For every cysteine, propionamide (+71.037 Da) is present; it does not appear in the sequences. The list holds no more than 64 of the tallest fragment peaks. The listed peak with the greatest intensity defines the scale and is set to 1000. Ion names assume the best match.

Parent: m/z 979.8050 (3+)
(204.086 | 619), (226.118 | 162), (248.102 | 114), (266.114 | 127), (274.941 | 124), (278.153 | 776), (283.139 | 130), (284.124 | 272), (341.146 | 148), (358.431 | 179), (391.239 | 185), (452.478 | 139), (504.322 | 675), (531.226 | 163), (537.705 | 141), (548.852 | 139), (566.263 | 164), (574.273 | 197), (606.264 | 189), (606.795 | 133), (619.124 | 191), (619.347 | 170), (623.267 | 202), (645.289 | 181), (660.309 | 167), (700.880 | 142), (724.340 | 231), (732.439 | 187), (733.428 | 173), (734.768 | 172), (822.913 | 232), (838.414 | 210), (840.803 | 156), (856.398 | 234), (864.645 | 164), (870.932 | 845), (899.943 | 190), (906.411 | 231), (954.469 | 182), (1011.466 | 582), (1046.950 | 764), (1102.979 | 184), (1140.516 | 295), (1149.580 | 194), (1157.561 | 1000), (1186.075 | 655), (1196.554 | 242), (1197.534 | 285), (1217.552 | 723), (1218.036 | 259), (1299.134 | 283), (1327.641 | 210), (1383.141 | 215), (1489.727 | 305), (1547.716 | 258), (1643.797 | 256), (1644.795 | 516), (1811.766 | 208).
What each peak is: 278.153: y(2) +MK; 391.239: y(3) +I; 504.322: y(4) +I; 619.347: y(5) +D; 732.439: y(6) +L; 1489.727: y(12); 1643.797: y(14) +PG; 870.932: y(15)(2+) +P; 1157.561: y(21)(2+); 1186.075: y(22)(2+) +G; 284.124: b(3) +GPE; 341.146: b(4) +G; 566.263: b(6) +PQ; 1011.466: b(11); 1196.554: b(13) +QG; 724.340: b(16)(2+) +PPG; 1102.979: b(22)(2+); 954.469: y(17)-18(2+); 1383.141: y(26)-17(2+); 266.114: b(3)-18; 856.398: b(10)-18; 226.118: internal PQ; 283.139: internal GPQ; 574.273: internal PPGHQG; 1644.795: y(14) isotope
Proposed peptide: GPEGPQGPPGHQGPPGPDECEILDIIMK picked at isotope +1
Probability: 90%
PTMs: only the fixed ones
Monoisotopic mass: 2935.3844 Da
Matched intensity: 52%
Cleavages seen: 13 of 27
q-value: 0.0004
Protein: Collagen alpha-1(VI) chain (COL6A1, P12109)
Protein's organism: Homo sapiens
Measured neutral mass: 2936.393 Da (M+1 peak)

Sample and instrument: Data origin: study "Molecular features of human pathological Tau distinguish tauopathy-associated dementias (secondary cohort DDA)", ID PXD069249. The sample analysed here came from Homo sapiens. Conditions of this sample: material: brain tissue, Brodmann area 39; extract: sarkosyl-insoluble fraction; clinical group: progressive supranuclear palsy. enzyme=trypsin. Instrument: Q Exactive HF, HCD.